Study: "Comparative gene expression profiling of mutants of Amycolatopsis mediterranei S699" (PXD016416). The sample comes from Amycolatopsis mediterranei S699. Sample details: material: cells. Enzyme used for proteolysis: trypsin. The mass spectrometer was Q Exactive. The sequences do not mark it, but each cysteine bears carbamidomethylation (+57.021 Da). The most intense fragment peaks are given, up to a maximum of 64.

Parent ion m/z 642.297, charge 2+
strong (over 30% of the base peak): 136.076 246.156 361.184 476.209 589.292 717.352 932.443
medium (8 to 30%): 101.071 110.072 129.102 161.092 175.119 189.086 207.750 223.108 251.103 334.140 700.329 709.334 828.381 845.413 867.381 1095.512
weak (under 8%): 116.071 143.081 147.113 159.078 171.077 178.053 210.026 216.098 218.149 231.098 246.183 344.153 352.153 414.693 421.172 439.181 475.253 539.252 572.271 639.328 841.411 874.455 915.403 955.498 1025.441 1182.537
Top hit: TSYSQQLDDAR
Chance of being right: 0.99
Mods: none
Intensity explained: 84%
Bond coverage: 10 of 10
Residues whose order the peaks leave open: none
Fragment assignments: 136.076 [immonium Y], 246.156 [y2], 932.443 [y8], 476.209 [y4], 589.292 [y5], 361.184 [y3], 717.352 [y6], 189.086 [b2], 845.413 [y7], 334.140 [b3-H2O], 161.092 [a2], 1095.512 [y9], 175.119 [y1], 223.108 [int(SY-CO)], 251.103 [int(SY)], 101.071 [immonium Q], 828.381 [y7-NH3], 700.329 [y6-NH3], 421.172 [b4-H2O], 352.153 [b3], 915.403 [y8-NH3], 439.181 [b4], 572.271 [y5-NH3], 344.153 [y3-NH3], 216.098 [int(SQ)], 1182.537 [y10], 539.252 [y9-H2O++], 414.693 [y7-NH3++], 171.077 [b2-H2O]